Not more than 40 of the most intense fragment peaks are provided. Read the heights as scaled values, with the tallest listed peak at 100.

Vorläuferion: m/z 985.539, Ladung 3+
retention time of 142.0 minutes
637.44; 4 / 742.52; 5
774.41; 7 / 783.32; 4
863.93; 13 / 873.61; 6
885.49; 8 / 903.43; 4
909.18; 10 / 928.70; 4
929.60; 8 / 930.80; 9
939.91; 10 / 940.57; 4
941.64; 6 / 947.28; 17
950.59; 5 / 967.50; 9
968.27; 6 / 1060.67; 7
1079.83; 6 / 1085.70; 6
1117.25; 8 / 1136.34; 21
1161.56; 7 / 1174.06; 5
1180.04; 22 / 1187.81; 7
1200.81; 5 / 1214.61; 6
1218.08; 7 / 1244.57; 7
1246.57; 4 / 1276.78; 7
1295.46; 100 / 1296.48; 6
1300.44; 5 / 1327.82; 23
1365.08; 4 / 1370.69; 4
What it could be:
- DNK(+8)PGITNLISIYAGLTDMPIK(+8)DIEAK(+8), almost certain, 99%
Formula: C112[13C]18H216N26[15N]6O42S | Monoisotopic mass: 2953.5897 Da | Bond coverage: 6 of 26 | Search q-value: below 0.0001 | From protein: Tryptophan--tRNA ligase (trpS, P67592) | Protein positions: 234-260 | Protein's organism: Staphylococcus aureus | Observed mass: 2953.595 Da | Stretches of unproven order: P4-L16, T17-D18, P20-K27
Peak annotations:
1295.46  y(24)^2+
947.28  y(26)^3+
863.93  y(24)^3+
909.18  y(25)^3+
929.60  y(8)
1276.78  y(11)
1060.67  y(9)

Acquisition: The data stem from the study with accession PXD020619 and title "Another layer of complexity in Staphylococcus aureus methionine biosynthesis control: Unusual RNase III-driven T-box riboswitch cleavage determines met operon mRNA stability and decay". In terms of species, the sample is from Staphylococcus aureus subsp. aureus str. Newman. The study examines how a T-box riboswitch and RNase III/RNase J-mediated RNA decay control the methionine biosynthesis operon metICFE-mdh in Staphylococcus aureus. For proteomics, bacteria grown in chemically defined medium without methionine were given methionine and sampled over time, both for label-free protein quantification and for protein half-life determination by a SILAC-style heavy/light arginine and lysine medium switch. The digestion used trypsin. The fragmentation method was CID. Fragment m/z values are accurate only to about 0.5.